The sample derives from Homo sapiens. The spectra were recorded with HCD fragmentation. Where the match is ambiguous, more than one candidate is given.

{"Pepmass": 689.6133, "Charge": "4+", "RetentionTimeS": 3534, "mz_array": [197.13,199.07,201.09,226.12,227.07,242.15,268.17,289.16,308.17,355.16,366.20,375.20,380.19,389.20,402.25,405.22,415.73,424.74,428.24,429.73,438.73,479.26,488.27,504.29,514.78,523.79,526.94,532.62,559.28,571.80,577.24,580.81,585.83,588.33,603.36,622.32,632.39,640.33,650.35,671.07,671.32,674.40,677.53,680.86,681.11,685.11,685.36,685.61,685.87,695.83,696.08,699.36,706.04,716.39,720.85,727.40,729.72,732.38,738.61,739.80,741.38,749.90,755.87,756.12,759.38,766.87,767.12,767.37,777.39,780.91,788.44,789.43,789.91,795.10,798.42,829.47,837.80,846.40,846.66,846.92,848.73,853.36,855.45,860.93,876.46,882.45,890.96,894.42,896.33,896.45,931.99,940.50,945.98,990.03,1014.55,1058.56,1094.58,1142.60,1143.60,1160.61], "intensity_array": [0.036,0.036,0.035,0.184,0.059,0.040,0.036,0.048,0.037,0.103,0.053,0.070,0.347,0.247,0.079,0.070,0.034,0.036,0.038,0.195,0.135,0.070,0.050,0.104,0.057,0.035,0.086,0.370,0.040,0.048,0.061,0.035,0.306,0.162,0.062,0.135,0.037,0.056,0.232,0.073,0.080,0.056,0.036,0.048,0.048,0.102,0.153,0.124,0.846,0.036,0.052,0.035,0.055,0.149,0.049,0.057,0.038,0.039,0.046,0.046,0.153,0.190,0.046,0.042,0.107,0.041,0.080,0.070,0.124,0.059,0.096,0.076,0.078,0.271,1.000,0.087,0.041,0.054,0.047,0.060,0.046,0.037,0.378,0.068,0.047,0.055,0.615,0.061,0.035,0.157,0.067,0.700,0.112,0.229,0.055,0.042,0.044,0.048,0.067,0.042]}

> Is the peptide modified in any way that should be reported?
Yes, as follows: acetylation on the N-terminus.

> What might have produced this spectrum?
  [Acetyl]-SDKPVAHVVANPQAEGQLQWLNRR (99%)

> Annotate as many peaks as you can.
y9 2+: 585.83
y10 2+: 650.35
y11 2+: 685.87
y12 2+: 749.90
y13 2+: 798.42
y13 3+: 532.62
y14 2+: 855.45
y15 2+: 890.96
y16 2+: 940.50
y17 2+: 990.03
y18 2+: 1058.56
y18 3+: 706.04
y19 3+: 729.72
y21 3+: 795.10
y22 3+: 837.80
b6: 640.33
b7: 777.39
b7 2+: 389.20
b8: 876.46
b8 2+: 438.73
b9 2+: 488.27
b10 2+: 523.79
b11: 1160.61
b11 2+: 580.81
y3-NH3: 428.24
y5-NH3: 727.40
y12-NH3 2+: 741.38
y13-NH3 2+: 789.91
y14-NH3 2+: 846.92
y15-NH3 2+: 882.45
y16-NH3 2+: 931.99
b2-H2O: 227.07
b3-H2O: 355.16
b6-H2O: 622.32
b7-H2O: 759.38
b7-H2O 2+: 380.19
b8-H2O 2+: 429.73
b9-H2O 2+: 479.26
b10-H2O 2+: 514.78
b11-H2O: 1142.60
b11-H2O 2+: 571.80
precursor-H2O 4+: 685.11
precursor-NH3 4+: 685.36
int(PV): 197.13
int(AE): 201.09
int(PQ): 226.12
int(QL): 242.15
int(PVA): 268.17
int(VAH): 308.17
int(PVAH): 405.22
int(PVAHV): 504.29
int(PVAHVV): 603.36
precursor-NH3 4+ 13C: 685.61
b11-H2O 13C: 1143.60

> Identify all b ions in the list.
b6, b7, b8, b9, b10 and b11.

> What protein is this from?
Tumor necrosis factor (TNF, P01375), residues 85 to 108.